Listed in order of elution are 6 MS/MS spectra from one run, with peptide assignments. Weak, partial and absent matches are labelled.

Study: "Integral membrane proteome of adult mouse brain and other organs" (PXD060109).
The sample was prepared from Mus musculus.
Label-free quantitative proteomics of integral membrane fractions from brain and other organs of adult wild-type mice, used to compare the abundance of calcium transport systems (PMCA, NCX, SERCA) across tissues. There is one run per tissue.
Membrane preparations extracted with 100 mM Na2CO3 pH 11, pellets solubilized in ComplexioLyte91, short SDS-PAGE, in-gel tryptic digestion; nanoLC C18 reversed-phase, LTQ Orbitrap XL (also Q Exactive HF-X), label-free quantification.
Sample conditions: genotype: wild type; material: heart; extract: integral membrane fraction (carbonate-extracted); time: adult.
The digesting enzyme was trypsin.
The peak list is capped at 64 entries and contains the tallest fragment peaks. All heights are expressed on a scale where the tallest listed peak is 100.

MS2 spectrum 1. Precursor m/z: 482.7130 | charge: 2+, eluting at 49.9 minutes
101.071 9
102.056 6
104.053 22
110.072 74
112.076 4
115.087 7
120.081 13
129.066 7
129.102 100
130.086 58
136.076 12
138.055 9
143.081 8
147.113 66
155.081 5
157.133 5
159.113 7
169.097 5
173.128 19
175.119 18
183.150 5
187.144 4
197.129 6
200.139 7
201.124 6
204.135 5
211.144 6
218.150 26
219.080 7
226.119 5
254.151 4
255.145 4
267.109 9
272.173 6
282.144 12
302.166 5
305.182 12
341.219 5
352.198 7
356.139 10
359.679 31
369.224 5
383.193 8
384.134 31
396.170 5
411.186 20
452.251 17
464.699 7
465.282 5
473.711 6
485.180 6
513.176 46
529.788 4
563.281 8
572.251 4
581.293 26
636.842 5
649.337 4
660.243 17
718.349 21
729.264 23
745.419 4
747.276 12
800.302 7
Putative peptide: (fo)-SMHEFSAK (prob. 0.80); else S(fo)MHEFSAK (prob. 0.10)
The doubt is over which residue is modified.
Fragment annotation (best match): 129.102 [y1-H2O], 110.072 [H immonium], 147.113 [y1], 130.086 [y1-NH3], 513.176 [b4], 384.134 [b3], 359.679 [y6++], 581.293 [y5], 218.150 [y2], 729.264 [b6-H2O], 104.053 [M immonium], 718.349 [y6], 660.243 [b5], 452.251 [y4], 120.081 [F immonium], 305.182 [y3], 747.276 [b6], 282.144 [y5-H2O++], 356.139 [a3], 267.109 [HE internal], 563.281 [y5-H2O], 800.302 [b7-H2O], 200.139 [y2-H2O], 219.080 [a2], 485.180 [a4], 201.124 [y2-NH3], 102.056 [E immonium], 473.711 [p-H2O++]

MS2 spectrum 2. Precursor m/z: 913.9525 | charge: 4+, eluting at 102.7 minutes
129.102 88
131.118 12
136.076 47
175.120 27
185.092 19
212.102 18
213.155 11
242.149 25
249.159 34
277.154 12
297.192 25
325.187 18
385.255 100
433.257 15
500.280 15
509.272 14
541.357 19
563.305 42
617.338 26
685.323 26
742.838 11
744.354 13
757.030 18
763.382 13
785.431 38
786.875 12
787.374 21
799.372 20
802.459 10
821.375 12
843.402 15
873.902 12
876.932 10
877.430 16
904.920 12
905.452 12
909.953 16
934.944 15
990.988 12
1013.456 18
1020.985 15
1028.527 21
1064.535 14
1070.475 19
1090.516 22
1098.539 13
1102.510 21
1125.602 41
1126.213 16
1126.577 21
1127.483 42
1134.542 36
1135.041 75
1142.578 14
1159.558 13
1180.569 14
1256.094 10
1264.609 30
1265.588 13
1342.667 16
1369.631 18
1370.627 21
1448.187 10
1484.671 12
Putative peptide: RYLPSPAKPDPNLYNTLDLN(deam)GGKGGPGDEDDPLR (prob. 0.99)
Fragment annotation: 385.255 [y3], 136.076 [Y immonium], 563.305 [b10++], 1127.483 [y11], 1125.602 [b10], 785.431 [b7], 249.159 [YL-CO internal], 1264.609 [y24++], 175.120 [y1], 617.338 [b5], 685.323 [y14++], 297.192 [PAK internal], 1102.510 [y21++], 1028.527 [b18++], 1370.627 [y26++], 799.372 [y16++], 1070.475 [y10], 185.092 [PS internal], 212.102 [PN internal], 325.187 [PNL internal], 1013.456 [y9], 1369.631 [y14], 843.402 [y24+++], 1020.985 [y20++], 500.280 [y4], 433.257 [b3], 509.272 [PAKPD internal], 1142.578 [b20++], 744.354 [y6], 905.452 [b16-H2O++], 277.154 [YL internal], 1484.671 [y15], 904.920 [y18-NH3++], 742.838 [y15++], 1256.094 [y24-NH3++]

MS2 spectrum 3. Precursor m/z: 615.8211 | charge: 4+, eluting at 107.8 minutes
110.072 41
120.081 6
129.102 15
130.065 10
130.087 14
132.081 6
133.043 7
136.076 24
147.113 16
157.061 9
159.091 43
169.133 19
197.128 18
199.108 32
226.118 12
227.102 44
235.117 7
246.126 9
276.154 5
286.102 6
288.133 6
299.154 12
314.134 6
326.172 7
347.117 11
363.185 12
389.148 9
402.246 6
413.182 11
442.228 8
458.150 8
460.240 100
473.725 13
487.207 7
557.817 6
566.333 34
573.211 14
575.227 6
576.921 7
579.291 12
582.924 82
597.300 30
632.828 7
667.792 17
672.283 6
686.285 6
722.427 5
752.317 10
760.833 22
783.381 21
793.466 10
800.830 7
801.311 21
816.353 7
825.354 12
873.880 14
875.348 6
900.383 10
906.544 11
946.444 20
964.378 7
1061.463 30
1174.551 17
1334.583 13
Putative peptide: unassigned

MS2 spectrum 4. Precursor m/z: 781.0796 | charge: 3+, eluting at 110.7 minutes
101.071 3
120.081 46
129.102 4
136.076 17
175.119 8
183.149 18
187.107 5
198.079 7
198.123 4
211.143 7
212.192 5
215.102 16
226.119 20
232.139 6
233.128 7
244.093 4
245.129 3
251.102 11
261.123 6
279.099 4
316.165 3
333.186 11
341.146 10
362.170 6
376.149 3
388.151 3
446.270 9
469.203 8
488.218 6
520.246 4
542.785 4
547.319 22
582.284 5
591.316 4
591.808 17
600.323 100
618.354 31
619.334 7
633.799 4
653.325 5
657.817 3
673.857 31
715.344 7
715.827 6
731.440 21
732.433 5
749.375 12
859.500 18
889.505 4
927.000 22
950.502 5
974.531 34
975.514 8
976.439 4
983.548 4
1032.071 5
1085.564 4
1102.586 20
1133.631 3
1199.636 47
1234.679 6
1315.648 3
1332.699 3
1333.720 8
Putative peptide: DYPLPDVAHVTMLSASQK(cam)ALK (prob. 0.35); else something unlisted (prob. 0.65)
Fragment annotation: 974.531 [y18-H2O++], 927.000 [y17++], 731.440 [y6], 136.076 [Y immonium], 251.102 [a2], 1234.679 [y11], 1032.071 [y19++], 889.505 [y8], 279.099 [b2], 129.102 [y1-H2O], 983.548 [y18++], 376.149 [b3], 1133.631 [y10], 101.071 [Q immonium]

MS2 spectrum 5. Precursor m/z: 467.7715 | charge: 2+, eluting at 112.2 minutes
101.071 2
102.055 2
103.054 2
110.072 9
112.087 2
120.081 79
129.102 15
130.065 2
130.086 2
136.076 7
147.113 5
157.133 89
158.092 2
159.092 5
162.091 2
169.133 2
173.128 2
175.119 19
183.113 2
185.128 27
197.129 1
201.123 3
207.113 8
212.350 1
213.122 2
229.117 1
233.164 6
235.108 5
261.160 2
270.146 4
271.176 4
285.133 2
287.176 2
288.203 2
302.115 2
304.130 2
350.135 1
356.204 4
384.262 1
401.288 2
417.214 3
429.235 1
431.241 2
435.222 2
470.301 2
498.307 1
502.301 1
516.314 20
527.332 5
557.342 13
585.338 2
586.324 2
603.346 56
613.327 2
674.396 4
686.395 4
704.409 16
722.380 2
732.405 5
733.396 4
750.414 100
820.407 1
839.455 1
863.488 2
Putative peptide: ALFSS(fo)LLR (prob. 0.90)
Fragment annotation: 750.414 [y6], 157.133 [a2], 120.081 [F immonium], 603.346 [y5], 185.128 [b2], 516.314 [y4], 175.119 [y1], 207.113 [FS-CO internal], 233.164 [LF-CO internal], 732.405 [y6-H2O], 235.108 [FS internal], 271.176 [y2-NH3], 201.123 [S(fo)L-CO internal], 158.092 [y1-NH3], 288.203 [y2], 401.288 [y3], 261.160 [LF internal], 585.338 [y5-H2O], 112.087 [R-NH3 immonium], 586.324 [y5-NH3], 498.307 [y4-H2O], 229.117 [S(fo)L internal], 384.262 [y3-NH3], 350.135 [FSS(fo) internal], 429.235 [SS(fo)LL internal]

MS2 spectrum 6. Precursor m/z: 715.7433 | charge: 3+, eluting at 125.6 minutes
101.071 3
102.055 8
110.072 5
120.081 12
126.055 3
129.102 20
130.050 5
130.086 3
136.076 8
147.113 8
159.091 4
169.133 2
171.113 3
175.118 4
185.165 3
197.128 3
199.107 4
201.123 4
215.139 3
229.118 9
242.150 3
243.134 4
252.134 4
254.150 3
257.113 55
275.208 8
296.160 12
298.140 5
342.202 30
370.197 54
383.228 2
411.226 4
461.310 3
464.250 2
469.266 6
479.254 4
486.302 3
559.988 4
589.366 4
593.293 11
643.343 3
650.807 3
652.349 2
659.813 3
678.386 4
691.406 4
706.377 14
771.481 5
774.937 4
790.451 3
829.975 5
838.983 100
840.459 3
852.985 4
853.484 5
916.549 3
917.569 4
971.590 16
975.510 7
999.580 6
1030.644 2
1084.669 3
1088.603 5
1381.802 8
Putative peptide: (fo)-VELVPPTPAEIPTAIQSVKK (prob. 0.85); else something unlisted (prob. 0.15)
Fragment annotation: 838.983 [y16++], 257.113 [b2], 370.197 [b3], 342.202 [a3], 129.102 [y1-H2O], 971.590 [y9], 296.160 [PPT internal], 593.293 [PPTPAE internal], 229.118 [a2], 1381.802 [y13], 275.208 [y2], 102.055 [E immonium], 147.113 [y1], 469.266 [b4], 829.975 [y16-H2O++], 298.140 [PAE internal], 243.134 [EL internal], 199.107 [PT internal], 691.406 [y13++], 411.226 [PAEI internal], 589.366 [y5], 130.086 [y1-NH3], 790.451 [y15++], 486.302 [y9++], 461.310 [y4], 197.128 [VP internal], 171.113 [PT-CO internal], 215.139 [EL-CO internal], 1084.669 [y10], 242.150 [IQ internal], 101.071 [Q immonium], 464.250 [PPTPA internal], 169.133 [VP-CO internal], 383.228 [IPTA internal]